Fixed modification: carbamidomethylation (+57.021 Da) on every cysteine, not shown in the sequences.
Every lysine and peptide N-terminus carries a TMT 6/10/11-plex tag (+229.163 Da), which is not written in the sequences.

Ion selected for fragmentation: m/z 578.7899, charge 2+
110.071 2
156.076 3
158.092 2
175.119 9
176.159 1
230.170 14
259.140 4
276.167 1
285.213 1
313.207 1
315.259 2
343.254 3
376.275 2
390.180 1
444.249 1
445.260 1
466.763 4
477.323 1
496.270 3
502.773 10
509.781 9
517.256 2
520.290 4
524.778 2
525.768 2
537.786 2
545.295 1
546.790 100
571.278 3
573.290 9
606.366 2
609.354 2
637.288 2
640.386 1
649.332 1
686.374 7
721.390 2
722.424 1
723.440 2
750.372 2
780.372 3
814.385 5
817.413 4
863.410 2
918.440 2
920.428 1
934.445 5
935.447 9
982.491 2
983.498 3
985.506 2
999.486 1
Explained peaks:
175.12 y(1) +R
276.17 y(2) +T
520.29 y(4) +IM
649.33 y(5) +E
780.37 y(6) +M
637.29 b(3) +M[+15.9949]ME
750.37 b(4) +I
158.09 y(1)-NH3
259.14 y(2)-NH3
390.18 y(3)-NH3
444.25 b(2)-CH4SO
573.29 b(3)-CH4SO
686.37 b(4)-CH4SO
817.41 b(5)-CH4SO
863.41 b(5)-H2O
546.79 p-CH4SO++
230.17 cleaved tag
Interpretation: M[+15.9949]MEIMTR, probable
Chemical formula: C44[13C]4H86N11[15N]O14S3 | Theoretical neutral mass: 1155.5653 Da | Precursor mass error: -0.1 ppm | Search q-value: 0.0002 | Observed mass: 1155.565 Da | Order not shown by the fragments: none

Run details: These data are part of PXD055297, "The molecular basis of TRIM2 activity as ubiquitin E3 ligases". Organisms in this study: Homo sapiens and Mus musculus. Sample conditions: method: TMT isobaric labelling, high pH reversed-phase fractionation, nanoLC-MS/MS DDA; fraction: fraction 10. The sample was digested using trypsin. Precursor fragmentation: HCD.